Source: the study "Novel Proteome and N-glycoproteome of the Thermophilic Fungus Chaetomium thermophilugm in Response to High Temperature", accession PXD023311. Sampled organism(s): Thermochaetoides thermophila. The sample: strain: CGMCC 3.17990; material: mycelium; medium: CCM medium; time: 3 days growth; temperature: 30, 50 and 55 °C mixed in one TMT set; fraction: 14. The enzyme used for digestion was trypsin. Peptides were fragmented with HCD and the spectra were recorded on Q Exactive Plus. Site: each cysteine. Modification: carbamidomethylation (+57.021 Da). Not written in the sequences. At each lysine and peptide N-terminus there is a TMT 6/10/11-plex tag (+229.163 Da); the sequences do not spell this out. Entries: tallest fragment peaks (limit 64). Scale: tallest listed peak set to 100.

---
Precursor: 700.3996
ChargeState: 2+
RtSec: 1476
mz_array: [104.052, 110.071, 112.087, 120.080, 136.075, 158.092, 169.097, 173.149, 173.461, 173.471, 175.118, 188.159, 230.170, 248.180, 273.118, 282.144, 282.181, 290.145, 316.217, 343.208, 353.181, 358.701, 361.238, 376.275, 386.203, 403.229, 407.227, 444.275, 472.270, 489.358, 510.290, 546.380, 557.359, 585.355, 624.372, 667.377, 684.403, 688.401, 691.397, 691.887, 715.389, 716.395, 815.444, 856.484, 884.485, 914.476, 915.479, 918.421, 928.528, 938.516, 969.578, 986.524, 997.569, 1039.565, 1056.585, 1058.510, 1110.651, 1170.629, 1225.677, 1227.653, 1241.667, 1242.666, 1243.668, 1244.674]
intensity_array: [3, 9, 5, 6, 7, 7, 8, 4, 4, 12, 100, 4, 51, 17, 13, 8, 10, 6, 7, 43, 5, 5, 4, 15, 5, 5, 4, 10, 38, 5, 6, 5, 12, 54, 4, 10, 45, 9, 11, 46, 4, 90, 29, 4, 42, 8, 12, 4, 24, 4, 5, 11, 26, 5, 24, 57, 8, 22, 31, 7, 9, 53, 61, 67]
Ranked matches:
#1 NQLMPALIDR (high, 99%)
Calculated mass: 1398.7856 Da
Precursor error: -0.7 ppm
Bonds covered: 8 of 9
Taxon: Chaetomium thermophilum
Precursor neutral mass: 1398.785 Da
Annotation: 104.052: imm(M); 112.087: imm(R-NH3); 158.092: y1-NH3; 169.097: int PA; 175.118: y1; 230.170: whole tag; 273.118: y2-NH3; 282.181: int PAL; 290.145: y2; 316.217: a1; 386.203: y3-NH3; 403.229: y3; 444.275: a2; 472.270: b2; 510.290: int PALID; 557.359: a3; 585.355: b3; 667.377: y6-NH3; 684.403: y6; 688.401: a4; 691.397: parent-H2O++; 691.887: parent-NH3++; 716.395: b4; 815.444: y7; 856.484: a6; 884.485: b6; 928.528: y8; 969.578: a7; 997.569: b7; 1039.565: y9-NH3; 1056.585: y9; 1110.651: b8; 1225.677: b9